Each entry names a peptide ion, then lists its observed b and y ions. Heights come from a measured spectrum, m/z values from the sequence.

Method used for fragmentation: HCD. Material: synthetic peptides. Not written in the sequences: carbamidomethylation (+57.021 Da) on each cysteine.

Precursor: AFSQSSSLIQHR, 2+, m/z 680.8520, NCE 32
175.119 : 20 = y1
219.113 : 45 = b2
306.145 : 12 = b3
312.178 : 27 = y2
377.222 : 2 = y6++
420.738 : 2 = y7++
434.203 : 3 = b4
440.236 : 42 = y3
464.254 : 8 = y8++
521.235 : 4 = b5
528.283 : 7 = y9++
553.320 : 34 = y4
571.799 : 40 = y10++
608.267 : 1 = b6
645.333 : 9 = y11++
666.405 : 20 = y5
695.299 : 1 = b7
753.437 : 34 = y6
808.384 : 1 = b8
840.469 : 59 = y7
921.468 : 1 = b9
927.501 : 100 = y8
1055.559 : 19 = y9
1142.591 : 41 = y10
1186.585 : 1 = b11
1289.660 : 1 = y11

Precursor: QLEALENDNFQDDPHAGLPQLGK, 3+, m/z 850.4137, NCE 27
147.113 : 5 = y1
204.134 : 20 = y2
242.150 : 43 = b2
317.218 : 16 = y3
371.193 : 30 = b3
442.230 : 21 = b4
445.277 : 2 = y4
460.769 : 12 = y9++
509.296 : 100 = y10++
542.330 : 71 = y5
555.314 : 10 = b5
566.809 : 8 = y11++
624.323 : 9 = y12++
655.414 : 4 = y6
684.356 : 6 = b6
688.352 : 10 = y13++
712.435 : 23 = y7
761.886 : 15 = y14++
783.472 : 21 = y8
798.399 : 1 = b7
818.908 : 27 = y15++
876.421 : 27 = y16++
913.426 : 2 = b8
920.531 : 5 = y9
933.442 : 66 = y17++
997.964 : 79 = y18++
1004.456 : 3 = b18++
1017.584 : 82 = y10
1027.469 : 2 = b9
1054.506 : 39 = y19++
1090.024 : 30 = y20++
1132.611 : 10 = y11
1154.546 : 33 = y21++
1174.537 : 1 = b10
1202.064 : 1 = b22++
1211.088 : 2 = y22++
1247.638 : 8 = y12
1375.696 : 5 = y13
1417.623 : 1 = b12
1522.765 : 3 = y14
1532.650 : 2 = b13
1636.808 : 2 = y15
1751.835 : 1 = y16
1766.762 : 2 = b15

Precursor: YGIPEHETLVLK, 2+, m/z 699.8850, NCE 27
147.113 : 6 = y1
221.092 : 9 = b2
260.197 : 8 = y2
334.176 : 5 = b3
359.265 : 2 = y3
420.253 : 6 = y7++
431.229 : 1 = b4
472.349 : 1 = y4
484.774 : 1 = y8++
520.756 : 1 = b9++
533.301 : 100 = y9++
560.271 : 1 = b5
570.290 : 1 = b10++
573.397 : 2 = y5
589.843 : 7 = y10++
618.353 : 2 = y11++
626.832 : 1 = b11++
697.330 : 1 = b6
702.440 : 3 = y6
826.373 : 1 = b7
839.499 : 7 = y7
927.421 : 1 = b8
968.541 : 4 = y8
1040.505 : 4 = b9
1065.594 : 44 = y9
1139.573 : 8 = b10
1178.678 : 1 = y10
1235.699 : 1 = y11
1252.657 : 4 = b11

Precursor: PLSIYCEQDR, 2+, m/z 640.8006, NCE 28
175.119 : 15 = y1
211.144 : 53 = b2
298.176 : 35 = b3
411.260 : 8 = b4
418.204 : 4 = y3
435.674 : 2 = y6++
547.247 : 9 = y4
707.278 : 28 = y5
734.354 : 7 = b6
870.341 : 55 = y6
983.425 : 20 = y7
1070.457 : 100 = y8
1183.541 : 17 = y9

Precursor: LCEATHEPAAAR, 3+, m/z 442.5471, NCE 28
175.119 : 14 = y1
243.145 : 15 = y5++
274.122 : 20 = b2
356.658 : 10 = b6++
376.196 : 11 = y7++
388.230 : 7 = y4
421.179 : 10 = b7++
426.720 : 18 = y8++
462.238 : 18 = y9++
485.283 : 75 = y5
526.760 : 64 = y10++
606.775 : 100 = y11++
614.326 : 21 = y6
751.385 : 10 = y7

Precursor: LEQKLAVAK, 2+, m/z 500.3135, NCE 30
147.113 : 97 = y1
218.150 : 58 = y2
243.134 : 73 = b2
317.218 : 15 = y3
371.193 : 19 = b3
379.250 : 46 = y7++
388.255 : 22 = y4
443.771 : 43 = y8++
501.340 : 39 = y5
612.372 : 12 = b5
629.434 : 44 = y6
683.409 : 22 = b6
757.493 : 100 = y7
782.477 : 27 = b7
853.514 : 16 = b8
886.536 : 28 = y8

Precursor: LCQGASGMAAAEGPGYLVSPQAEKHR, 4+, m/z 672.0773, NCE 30
175.119 : 14 = y1
214.122 : 4 = y5+++
274.122 : 11 = b2
312.178 : 8 = y2
402.181 : 3 = b3
433.236 : 11 = y7++
440.273 : 5 = y3
459.202 : 3 = b4
476.752 : 15 = y8++
494.600 : 28 = y13+++
513.607 : 12 = y14+++
526.286 : 20 = y9++
530.239 : 9 = b5
569.315 : 8 = y4
580.301 : 4 = y16+++
582.828 : 22 = y10++
664.359 : 15 = y11++
671.339 : 6 = y19+++
674.293 : 27 = b7
692.870 : 19 = y12++
741.397 : 89 = y13++
769.907 : 100 = y14++
805.333 : 23 = b8
834.429 : 52 = y15++
865.464 : 26 = y7
869.947 : 53 = y16++
876.370 : 19 = b9
905.466 : 27 = y17++
940.984 : 8 = y18++
947.407 : 12 = b10
952.496 : 33 = y8
1051.564 : 16 = y9
1164.648 : 11 = y10

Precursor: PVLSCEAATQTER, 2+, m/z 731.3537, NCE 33
175.119 : 18 = y1
197.128 : 100 = b2
304.162 : 3 = y2
310.213 : 24 = b3
397.245 : 8 = b4
405.209 : 6 = y3
533.268 : 6 = y4
634.315 : 20 = y5
686.318 : 3 = b6
705.353 : 25 = y6
757.355 : 2 = b7
776.390 : 37 = y7
905.432 : 28 = y8
1065.463 : 36 = y9
1152.495 : 87 = y10
1265.579 : 75 = y11
1364.647 : 10 = y12

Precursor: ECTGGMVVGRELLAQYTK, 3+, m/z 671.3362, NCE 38
147.113 : 100 = y1
248.160 : 93 = y2
290.081 : 26 = b2
411.224 : 51 = y3
539.282 : 18 = y4
589.830 : 23 = y10++
610.320 : 30 = y5
639.364 : 43 = y11++
688.898 : 31 = y12++
723.404 : 18 = y6
754.419 : 12 = y13++
782.929 : 32 = y14++
811.440 : 55 = y15++
836.488 : 10 = y7
861.964 : 31 = y16++
1178.653 : 13 = y10
1277.721 : 16 = y11